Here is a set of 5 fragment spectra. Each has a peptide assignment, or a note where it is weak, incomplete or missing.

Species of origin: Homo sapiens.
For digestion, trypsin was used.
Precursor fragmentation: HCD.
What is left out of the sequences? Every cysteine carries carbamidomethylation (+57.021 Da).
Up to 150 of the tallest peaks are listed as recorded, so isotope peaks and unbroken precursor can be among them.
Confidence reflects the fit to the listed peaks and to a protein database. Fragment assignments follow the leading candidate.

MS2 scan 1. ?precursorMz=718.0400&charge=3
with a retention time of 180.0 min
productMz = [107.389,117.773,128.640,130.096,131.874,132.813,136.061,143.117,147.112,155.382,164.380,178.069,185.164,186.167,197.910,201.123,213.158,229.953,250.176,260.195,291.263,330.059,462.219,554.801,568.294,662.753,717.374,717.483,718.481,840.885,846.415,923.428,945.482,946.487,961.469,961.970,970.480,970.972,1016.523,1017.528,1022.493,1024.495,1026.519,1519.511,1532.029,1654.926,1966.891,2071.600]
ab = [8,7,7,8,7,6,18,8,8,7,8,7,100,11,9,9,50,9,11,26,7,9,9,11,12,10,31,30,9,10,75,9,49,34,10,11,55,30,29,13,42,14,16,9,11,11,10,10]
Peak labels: 185.16 a2; 846.42 y7; 213.16 b2; 945.48 y8; 1022.49 b9; 946.49 y8 isotope; 1016.52 y9; 260.20 y2; 1026.52 y18++; 1017.53 y9 isotope; 568.29 b10++; 961.97 y17-NH3++ isotope; 186.17 a2 isotope; 961.47 y17-NH3++; 147.11 y1
Peptide: VIEVSHWGNIAVEENVDLK via the M+1 peak, probability 90%
Modifications: none
Calculated monoisotopic mass: 2150.1008 Da

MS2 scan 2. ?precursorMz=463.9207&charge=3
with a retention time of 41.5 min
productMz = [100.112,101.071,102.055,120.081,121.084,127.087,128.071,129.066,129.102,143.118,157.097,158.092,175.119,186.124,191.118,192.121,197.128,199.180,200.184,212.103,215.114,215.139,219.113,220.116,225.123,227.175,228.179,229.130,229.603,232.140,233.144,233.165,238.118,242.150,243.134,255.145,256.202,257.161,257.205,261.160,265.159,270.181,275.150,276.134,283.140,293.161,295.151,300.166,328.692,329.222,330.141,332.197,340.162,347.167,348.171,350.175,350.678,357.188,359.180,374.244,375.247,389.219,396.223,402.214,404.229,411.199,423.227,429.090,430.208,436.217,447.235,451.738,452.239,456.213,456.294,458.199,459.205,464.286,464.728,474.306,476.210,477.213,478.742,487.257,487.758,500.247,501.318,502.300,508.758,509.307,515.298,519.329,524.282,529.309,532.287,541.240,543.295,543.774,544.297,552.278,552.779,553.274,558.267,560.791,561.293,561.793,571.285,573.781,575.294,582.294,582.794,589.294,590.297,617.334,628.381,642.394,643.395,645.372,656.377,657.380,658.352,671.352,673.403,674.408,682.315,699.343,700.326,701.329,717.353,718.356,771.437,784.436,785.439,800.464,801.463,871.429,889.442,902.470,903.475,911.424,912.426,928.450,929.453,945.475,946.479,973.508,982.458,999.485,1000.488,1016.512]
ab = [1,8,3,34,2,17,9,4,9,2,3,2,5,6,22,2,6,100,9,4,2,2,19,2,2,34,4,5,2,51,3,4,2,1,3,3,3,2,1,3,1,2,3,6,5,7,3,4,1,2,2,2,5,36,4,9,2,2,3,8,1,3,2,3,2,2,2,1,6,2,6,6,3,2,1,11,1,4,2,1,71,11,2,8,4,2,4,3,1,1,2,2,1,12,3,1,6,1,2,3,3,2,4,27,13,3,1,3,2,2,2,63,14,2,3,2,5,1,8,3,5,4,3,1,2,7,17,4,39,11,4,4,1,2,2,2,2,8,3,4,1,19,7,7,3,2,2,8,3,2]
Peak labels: 476.21 y4; 589.29 y5; 232.14 y2; 717.35 y6; 347.17 y3; 120.08 imm(F); 560.79 y10++; 191.12 internal FA-CO; 219.11 internal FA; 700.33 y6-NH3; 590.30 y5 isotope; 561.29 y10++ isotope; 477.21 y4 isotope; 718.36 y6 isotope; 458.20 y4-H2O; 350.18 y6-H2O++; 129.10 a1; 656.38 b6-NH3; 902.47 y8; 101.07 imm(Q); 487.26 y9++; 699.34 y6-H2O; 451.74 y8++; 276.13 internal FAG; 186.12 internal GK; 175.12 y1; 701.33 y6-NH3 isotope; 784.44 b7-NH3; 233.17 internal IF-CO; 129.07 internal AG; 348.17 y3 isotope; 487.76 y9++ isotope; 903.48 y8 isotope; 673.40 b6; 552.28 y10-NH3++; 261.16 internal IF; 295.15 y5++; 389.22 internal IFAG; 233.14 y2 isotope; 359.18 y6++; 102.06 imm(E); 243.13 internal LE; 657.38 b6-NH3 isotope; 157.10 b1; 561.79 y10++ 2nd isotope; 552.78 y10-NH3++ isotope; 452.24 y8++ isotope; 158.09 y1-NH3; 229.60 y4-H2O++; 801.46 b7; 617.33 y11++; 973.51 y9; 350.68 y6-H2O++ isotope; 270.18 b2; 332.20 internal IFA; 192.12 internal FA-CO isotope; 404.23 internal FAGK; 121.08 imm(F) isotope; 423.23 y7++; 330.14 y3-NH3; 215.14 internal LE-CO; 215.11 y2-NH3; 220.12 internal FA isotope; 257.16 internal KQ; 225.12 internal LE-H2O; 478.74 y9-NH3++; 674.41 b6 isotope; 242.15 internal QL; 785.44 b7-NH3 isotope; 328.69 b6-NH3++; 459.21 y4-H2O isotope; 571.29 y5-H2O
Peptide: [Carbamyl]-LIFAGKQLEDGR, probability 99%
Modifications: carbamylation on the N-terminus
Calculated monoisotopic mass: 1388.7412 Da
Precursor mass error: -0.7 ppm

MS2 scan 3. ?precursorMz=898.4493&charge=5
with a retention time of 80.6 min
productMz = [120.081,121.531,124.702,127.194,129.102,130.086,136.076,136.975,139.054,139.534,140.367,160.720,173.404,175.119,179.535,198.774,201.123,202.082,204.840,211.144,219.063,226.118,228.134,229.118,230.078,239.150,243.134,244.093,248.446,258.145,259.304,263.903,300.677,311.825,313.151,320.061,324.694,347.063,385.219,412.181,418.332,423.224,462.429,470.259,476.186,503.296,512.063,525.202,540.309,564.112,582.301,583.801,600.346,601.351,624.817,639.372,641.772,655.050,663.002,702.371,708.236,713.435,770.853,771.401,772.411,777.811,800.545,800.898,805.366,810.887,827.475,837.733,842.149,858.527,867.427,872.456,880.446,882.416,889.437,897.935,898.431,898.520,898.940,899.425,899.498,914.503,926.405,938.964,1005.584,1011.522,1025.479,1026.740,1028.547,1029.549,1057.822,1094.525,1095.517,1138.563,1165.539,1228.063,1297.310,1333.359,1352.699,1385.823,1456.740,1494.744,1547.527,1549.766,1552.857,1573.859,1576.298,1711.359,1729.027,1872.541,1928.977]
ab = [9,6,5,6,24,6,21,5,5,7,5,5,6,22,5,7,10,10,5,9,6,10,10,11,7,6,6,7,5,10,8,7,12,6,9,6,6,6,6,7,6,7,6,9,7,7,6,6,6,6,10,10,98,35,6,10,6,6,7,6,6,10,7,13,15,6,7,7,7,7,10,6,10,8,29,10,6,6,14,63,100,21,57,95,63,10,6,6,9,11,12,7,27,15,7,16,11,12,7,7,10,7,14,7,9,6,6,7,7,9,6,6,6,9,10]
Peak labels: 600.35 y5; 601.35 y5 isotope; 1028.55 y9; 175.12 y1; 136.08 imm(Y); 1029.55 y9 isotope; 300.68 y5++; 1011.52 y9-NH3; 914.50 y8; 713.44 y6; 827.48 y7; 583.80 b10-NH3++; 120.08 b2-H2O++; 313.15 internal PTN; 503.30 y4; 385.22 b3; 239.15 b2-H2O
Peptide: QKQVKDNENVVNEYSSELEKHQLYIDETVNSNIPTNLR, probability 60%; alternatively something unlisted, probability 40%

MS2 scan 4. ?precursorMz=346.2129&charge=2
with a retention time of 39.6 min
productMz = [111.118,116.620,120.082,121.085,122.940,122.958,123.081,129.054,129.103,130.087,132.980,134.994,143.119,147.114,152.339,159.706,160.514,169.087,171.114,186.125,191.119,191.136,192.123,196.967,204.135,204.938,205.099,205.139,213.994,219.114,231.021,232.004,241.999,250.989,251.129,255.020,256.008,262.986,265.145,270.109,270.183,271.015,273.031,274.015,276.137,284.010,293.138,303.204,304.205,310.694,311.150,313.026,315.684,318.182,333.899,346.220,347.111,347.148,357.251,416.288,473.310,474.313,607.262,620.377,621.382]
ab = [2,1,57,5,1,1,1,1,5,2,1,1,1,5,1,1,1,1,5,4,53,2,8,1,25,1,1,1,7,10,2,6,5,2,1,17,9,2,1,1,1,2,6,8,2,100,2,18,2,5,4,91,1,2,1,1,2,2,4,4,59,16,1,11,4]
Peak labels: 473.31 y5; 120.08 imm(F); 191.12 a2; 204.14 y2; 303.20 y3; 474.31 y5 isotope; 620.38 y6; 219.11 b2; 192.12 a2 isotope; 129.10 y1-H2O; 310.69 y6++; 171.11 internal GL; 147.11 y1; 121.09 imm(F) isotope; 186.13 y2-H2O; 416.29 y4; 621.38 y6 isotope; 304.21 y3 isotope; 130.09 y1-NH3; 318.18 internal FGL; 276.14 b3; 270.18 internal GLV; 143.12 internal GL-CO; 205.14 y2 isotope; 205.10 internal FG
Peptide: AFGLVGK, probability 99%
Modifications: none
Calculated monoisotopic mass: 690.4065 Da
Precursor mass error: +6.9 ppm

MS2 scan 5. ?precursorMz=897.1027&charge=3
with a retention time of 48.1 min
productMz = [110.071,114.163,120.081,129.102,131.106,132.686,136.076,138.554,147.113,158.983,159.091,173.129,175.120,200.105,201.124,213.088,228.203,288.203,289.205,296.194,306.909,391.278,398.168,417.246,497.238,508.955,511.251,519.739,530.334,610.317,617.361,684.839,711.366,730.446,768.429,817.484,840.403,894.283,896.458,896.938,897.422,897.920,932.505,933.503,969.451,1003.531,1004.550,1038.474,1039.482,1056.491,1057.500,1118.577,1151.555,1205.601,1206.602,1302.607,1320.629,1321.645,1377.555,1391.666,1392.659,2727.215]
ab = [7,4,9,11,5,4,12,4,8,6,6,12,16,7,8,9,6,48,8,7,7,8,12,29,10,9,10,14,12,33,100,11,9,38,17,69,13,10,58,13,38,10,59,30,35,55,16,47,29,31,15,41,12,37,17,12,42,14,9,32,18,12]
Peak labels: 617.36 y5; 817.48 y7; 932.51 y8; 288.20 y2; 1038.47 b10-H2O; 1320.63 y12; 1118.58 y10; 730.45 y6; 1205.60 y11; 969.45 b9; 610.32 b6; 1391.67 y13; 1056.49 b10; 933.50 y8 isotope; 1039.48 b10-H2O isotope; 417.25 y3; 1392.66 y13 isotope; 1206.60 y11 isotope; 175.12 y1; 1057.50 b10 isotope; 840.40 b8; 530.33 y4; 1302.61 y12-H2O; 398.17 internal PDGQ; 1151.56 b11-H2O; 173.13 internal VT-CO; 511.25 b5; 497.24 internal PDGQV; 213.09 internal PD; 711.37 b7; 289.21 y2 isotope; 201.12 internal VT; 200.11 internal QA
Peptide: LPDGQVTEESLQADSDADSISLELR via the M+1 peak, probability 90%
Modifications: none
Calculated monoisotopic mass: 2687.2774 Da